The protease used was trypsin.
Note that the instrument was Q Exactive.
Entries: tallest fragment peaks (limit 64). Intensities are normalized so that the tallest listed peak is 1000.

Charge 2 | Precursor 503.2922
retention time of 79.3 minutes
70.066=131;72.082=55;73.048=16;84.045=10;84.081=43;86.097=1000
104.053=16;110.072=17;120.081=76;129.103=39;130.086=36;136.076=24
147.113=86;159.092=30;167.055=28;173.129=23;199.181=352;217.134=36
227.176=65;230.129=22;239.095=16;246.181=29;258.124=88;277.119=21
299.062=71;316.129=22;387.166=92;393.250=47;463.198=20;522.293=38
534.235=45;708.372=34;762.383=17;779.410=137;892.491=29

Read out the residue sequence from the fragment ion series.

Given a precursor m/z of 503.2922 and a charge of 2+, the neutral mass equals 1004.570 Da.

Series: y; read from: C-terminus; start: water plus a proton (19.018):
y1 147.113: +128.095 = K
y2 246.181: +99.068 = V
y3 393.250: +147.069 = F
y4 522.293: +129.043 = E
y5 708.372: +186.079 = W
y6 779.410: +71.038 = A
y7 892.491: +113.081 = L/I
Final y -> MH+: 113.09 = L/I

With a calculated mass of 1004.570 Da, IIAWEFVK is the matched peptide. The masses do not tell L from I, so that choice is not read from the ladders.

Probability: 99%
Peaks accounted for: y1+ at 147.113 | y2+ at 246.181 | y3+ at 393.250 | y4+ at 522.293 | y5+ at 708.372 | y6+ at 779.410 | y7+ at 892.491 | b2+ at 227.176 | y1-H2O+ at 129.103 | y1-NH3+ at 130.086 | y6-NH3+ at 762.383 | a2+ at 199.181 | int(AW-CO) at 230.129 | int(AW) at 258.124 | int(EF) at 277.119 | int(WE) at 316.129 | int(AWE) at 387.166 | int(WEF) at 463.198 | int(AWEF) at 534.235 | V immonium at 72.082 | E-H2O immonium at 84.045 | K-NH3 immonium at 84.081 | L/I immonium at 86.097 | F immonium at 120.081 | W immonium at 159.092